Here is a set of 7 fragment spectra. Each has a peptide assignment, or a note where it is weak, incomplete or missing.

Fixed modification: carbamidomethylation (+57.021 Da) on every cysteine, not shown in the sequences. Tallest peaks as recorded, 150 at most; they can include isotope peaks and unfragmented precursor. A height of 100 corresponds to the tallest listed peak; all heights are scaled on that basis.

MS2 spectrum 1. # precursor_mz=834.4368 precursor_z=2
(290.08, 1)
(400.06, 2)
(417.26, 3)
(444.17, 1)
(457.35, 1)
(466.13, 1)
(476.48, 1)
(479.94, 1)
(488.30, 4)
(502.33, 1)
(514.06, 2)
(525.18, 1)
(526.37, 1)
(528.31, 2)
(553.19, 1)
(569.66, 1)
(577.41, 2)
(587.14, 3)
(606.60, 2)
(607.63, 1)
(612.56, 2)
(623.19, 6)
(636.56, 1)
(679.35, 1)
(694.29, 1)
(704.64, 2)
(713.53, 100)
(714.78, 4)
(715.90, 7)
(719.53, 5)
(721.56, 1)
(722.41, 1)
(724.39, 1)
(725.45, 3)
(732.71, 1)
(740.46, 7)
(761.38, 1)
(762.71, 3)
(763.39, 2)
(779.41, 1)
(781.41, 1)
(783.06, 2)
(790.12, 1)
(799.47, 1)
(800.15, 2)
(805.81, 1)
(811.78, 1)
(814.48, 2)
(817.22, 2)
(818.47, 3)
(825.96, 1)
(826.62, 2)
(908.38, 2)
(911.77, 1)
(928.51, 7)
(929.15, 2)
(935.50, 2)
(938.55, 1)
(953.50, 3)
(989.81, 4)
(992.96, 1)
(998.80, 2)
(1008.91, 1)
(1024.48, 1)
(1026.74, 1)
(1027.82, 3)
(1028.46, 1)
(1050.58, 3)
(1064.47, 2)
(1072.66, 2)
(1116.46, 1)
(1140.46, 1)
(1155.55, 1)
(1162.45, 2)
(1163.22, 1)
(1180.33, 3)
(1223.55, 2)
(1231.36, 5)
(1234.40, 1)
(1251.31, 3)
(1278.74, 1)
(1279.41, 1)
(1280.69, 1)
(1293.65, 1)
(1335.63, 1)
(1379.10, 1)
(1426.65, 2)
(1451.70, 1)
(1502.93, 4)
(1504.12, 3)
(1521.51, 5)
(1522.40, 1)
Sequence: EIPDWVNVQVAQAAK (secure)
Calculated mass: 1666.8679 Da
Precursor error: -5.3 ppm
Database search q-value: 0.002
Fragment assignments: y4 417.26, y5 +A 488.30, y8 +VQV 814.48, y9 +N 928.51, y13(2+) 713.53, b6 740.46, b8 +NV 953.50, b5-H2O 623.19, b9-NH3 1064.47

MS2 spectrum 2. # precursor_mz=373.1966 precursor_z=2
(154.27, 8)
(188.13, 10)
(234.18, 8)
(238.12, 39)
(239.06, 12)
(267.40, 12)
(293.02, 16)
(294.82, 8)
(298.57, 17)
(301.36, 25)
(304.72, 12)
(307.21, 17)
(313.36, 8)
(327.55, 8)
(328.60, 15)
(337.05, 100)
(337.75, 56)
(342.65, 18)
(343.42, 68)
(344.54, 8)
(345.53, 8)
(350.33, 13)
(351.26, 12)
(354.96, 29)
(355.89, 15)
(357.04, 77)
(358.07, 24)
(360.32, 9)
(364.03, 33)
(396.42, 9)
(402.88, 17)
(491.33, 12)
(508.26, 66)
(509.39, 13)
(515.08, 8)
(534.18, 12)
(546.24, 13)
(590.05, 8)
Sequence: not identified

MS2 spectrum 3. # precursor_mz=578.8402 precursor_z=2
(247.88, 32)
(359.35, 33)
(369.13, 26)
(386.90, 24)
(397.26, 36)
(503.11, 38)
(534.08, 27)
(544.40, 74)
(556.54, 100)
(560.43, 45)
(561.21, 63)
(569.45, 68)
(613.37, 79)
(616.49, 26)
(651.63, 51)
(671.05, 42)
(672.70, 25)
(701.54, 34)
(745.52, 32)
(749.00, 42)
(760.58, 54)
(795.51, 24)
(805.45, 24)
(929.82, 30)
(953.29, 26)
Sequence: GILLFGPPGTGK (probable)
Calculated mass: 1155.6652 Da
Precursor error: +0.6 ppm
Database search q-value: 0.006
Fragment assignments: y6 556.54, y7 +G 613.37, y8 +F 760.58, b4 397.26, b5 +F 544.40, b8 +GPP 795.51, b10 +GT 953.29, a4 369.13

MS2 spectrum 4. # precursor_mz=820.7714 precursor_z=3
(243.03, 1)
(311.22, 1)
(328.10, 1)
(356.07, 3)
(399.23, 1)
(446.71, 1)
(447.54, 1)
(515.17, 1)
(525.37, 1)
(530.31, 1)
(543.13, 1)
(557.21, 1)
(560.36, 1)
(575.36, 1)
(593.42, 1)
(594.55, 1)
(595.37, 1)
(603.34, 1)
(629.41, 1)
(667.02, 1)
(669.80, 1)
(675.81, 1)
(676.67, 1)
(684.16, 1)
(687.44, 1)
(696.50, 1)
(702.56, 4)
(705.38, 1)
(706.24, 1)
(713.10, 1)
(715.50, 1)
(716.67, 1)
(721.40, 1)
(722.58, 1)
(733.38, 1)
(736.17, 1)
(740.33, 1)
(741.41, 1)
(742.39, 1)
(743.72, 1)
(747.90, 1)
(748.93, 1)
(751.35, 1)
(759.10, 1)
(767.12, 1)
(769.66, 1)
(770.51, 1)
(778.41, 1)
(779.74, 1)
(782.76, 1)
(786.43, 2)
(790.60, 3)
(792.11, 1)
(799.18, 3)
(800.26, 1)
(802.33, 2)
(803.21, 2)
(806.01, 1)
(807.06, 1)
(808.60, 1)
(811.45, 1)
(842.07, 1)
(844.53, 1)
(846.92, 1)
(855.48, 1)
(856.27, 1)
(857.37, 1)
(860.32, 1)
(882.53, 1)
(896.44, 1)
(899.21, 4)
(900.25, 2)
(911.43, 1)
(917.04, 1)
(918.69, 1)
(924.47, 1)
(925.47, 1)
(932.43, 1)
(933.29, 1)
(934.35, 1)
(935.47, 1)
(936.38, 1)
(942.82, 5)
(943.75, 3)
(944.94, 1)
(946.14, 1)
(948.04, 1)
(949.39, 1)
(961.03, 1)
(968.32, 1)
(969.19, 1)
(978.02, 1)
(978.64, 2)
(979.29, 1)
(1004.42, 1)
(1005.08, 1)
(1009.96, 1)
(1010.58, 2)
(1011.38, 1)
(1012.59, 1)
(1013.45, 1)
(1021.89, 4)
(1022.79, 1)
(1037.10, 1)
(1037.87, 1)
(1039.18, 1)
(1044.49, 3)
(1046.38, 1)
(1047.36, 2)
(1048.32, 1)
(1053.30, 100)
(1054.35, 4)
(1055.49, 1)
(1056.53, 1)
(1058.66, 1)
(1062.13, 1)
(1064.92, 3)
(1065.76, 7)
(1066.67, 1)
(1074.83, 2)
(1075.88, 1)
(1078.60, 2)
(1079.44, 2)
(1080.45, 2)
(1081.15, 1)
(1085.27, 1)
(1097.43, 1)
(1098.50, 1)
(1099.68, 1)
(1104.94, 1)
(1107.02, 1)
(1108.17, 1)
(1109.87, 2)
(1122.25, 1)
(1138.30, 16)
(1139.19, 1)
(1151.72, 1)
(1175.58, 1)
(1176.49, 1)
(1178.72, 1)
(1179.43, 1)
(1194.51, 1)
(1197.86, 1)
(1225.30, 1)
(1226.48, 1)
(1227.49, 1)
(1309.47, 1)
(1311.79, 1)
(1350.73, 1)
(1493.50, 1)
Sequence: NAGLPWELGLAETHQTLVANGLR (probable)
Calculated mass: 2459.2921 Da
Precursor error: +0.1 ppm
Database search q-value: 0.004
Fragment assignments: y15(2+) 790.60, y19(2+) 1053.30, y19(3+) 702.56, y20(2+) +L 1109.87, y21(2+) +G 1138.30, b4 356.07

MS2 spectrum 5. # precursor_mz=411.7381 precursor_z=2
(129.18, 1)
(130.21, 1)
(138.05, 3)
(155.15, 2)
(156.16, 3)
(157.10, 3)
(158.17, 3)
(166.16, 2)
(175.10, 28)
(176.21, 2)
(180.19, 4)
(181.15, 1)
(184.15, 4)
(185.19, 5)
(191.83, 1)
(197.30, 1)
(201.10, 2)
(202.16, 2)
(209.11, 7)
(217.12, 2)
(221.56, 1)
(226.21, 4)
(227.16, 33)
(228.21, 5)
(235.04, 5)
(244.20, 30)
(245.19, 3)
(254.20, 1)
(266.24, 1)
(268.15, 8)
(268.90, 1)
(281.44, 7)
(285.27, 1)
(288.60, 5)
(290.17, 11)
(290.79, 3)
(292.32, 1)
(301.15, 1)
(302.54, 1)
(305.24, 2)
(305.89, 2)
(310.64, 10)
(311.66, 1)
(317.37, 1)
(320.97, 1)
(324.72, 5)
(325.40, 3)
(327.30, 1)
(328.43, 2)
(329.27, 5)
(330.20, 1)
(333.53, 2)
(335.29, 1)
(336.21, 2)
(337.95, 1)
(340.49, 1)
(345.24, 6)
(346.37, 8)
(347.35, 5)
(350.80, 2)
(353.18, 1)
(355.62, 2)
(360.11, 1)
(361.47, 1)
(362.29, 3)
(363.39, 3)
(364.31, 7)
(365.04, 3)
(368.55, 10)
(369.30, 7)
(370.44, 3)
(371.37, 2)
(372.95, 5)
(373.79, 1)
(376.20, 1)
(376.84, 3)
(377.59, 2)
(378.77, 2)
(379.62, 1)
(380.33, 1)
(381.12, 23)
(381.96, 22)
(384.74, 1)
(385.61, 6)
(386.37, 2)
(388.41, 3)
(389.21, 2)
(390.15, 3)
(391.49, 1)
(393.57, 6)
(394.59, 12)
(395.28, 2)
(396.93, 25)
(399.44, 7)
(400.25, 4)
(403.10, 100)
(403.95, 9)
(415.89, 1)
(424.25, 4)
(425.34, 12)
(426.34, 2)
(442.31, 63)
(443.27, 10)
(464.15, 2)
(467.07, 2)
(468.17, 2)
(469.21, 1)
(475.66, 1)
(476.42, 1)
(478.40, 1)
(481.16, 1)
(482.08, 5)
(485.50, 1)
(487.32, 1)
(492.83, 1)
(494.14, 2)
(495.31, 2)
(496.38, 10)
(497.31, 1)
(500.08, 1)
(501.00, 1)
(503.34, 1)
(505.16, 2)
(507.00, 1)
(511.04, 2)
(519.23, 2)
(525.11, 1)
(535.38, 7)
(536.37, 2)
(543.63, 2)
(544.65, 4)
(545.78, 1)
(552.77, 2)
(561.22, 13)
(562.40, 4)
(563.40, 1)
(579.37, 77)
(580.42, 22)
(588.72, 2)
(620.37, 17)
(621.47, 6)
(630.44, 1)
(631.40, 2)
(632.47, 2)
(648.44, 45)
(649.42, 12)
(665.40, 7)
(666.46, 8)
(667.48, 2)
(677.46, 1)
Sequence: SRHPGIR (probable)
Calculated mass: 821.4620 Da
Precursor error: -0.5 ppm
Fragment assignments: y1 +R 175.10, y3 +GI 345.24, y4 +P 442.31, y5 +H 579.37, y5(2+) 290.17, y6(2+) +R 368.55, b2 +SR 244.20, b3 +H 381.12, b5 +PG 535.38, b5(2+) 268.15, b6 +I 648.44, y1-NH3 158.17, y4-NH3 425.34, b2-H2O 226.21, b2-NH3 227.16, a6 620.37, p-H2O(2+) 403.10, y4-NH3 13C 426.34, y4 13C 443.27, b5 13C 536.37, y5 13C 580.42, b6 13C 649.42

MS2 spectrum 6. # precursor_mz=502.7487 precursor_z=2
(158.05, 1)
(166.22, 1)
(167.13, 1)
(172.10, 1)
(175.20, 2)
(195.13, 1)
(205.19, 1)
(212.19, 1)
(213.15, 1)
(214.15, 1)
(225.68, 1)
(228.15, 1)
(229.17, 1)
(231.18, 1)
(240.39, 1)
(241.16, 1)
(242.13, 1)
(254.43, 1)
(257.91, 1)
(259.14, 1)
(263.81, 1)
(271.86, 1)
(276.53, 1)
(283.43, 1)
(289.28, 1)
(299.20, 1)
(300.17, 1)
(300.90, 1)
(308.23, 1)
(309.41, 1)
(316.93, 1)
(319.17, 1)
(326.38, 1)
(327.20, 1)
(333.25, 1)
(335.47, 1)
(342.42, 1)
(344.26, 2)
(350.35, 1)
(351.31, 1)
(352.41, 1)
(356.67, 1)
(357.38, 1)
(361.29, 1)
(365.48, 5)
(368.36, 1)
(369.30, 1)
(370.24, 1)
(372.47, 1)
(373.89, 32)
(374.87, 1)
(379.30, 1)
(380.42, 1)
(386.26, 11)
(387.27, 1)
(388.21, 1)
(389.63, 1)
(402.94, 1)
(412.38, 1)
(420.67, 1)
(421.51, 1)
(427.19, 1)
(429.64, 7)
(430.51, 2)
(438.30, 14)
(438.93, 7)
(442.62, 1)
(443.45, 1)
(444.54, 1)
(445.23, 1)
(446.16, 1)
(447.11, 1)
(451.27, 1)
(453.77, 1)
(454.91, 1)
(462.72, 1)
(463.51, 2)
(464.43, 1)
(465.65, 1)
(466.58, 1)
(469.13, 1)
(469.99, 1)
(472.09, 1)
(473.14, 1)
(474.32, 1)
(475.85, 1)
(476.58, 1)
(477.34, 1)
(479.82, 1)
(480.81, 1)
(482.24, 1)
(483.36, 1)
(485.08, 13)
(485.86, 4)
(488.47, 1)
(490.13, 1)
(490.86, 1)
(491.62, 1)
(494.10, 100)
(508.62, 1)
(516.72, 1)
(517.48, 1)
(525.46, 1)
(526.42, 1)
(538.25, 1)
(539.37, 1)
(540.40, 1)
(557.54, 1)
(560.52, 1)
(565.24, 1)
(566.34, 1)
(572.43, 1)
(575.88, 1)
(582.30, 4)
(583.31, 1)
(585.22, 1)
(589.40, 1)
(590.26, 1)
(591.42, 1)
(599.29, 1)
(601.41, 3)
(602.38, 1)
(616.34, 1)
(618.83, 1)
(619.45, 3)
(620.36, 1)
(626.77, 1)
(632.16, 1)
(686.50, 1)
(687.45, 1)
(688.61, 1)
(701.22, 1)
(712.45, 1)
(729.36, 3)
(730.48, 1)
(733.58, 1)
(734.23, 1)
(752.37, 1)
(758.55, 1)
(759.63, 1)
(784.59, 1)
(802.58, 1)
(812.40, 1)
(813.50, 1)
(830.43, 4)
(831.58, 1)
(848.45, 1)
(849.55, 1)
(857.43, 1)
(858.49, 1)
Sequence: EEFGRPNR (favoured)
Fragment assignments: y1 +R 175.20, y3 +PN 386.26, y6(2+) +FGR 373.89, y7(2+) +E 438.30, b5 619.45, b7 +PN 830.43, y5-NH3 582.30, y6-NH3 729.36, b5-H2O 601.41, p-H2O(2+) 494.10, y3 13C 387.27, y5-NH3 13C 583.31, b5-H2O 13C 602.38, b5 13C 620.36, y6-NH3 13C 730.48, b7 13C 831.58

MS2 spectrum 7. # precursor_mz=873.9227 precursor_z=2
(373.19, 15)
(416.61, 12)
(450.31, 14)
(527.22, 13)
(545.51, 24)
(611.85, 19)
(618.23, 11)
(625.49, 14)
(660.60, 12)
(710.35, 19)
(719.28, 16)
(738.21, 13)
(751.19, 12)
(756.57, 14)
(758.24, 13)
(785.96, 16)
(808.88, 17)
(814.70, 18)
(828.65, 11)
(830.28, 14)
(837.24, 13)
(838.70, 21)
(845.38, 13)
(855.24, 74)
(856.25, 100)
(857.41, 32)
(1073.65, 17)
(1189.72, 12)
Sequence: no confident match

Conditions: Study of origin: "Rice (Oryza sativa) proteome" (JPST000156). The sample derives from Oryza sativa. The digestion used trypsin. Tandem mass spectra were obtained on LTQ Orbitrap. Low-resolution MS/MS; allow 0.5 m/z on fragment masses.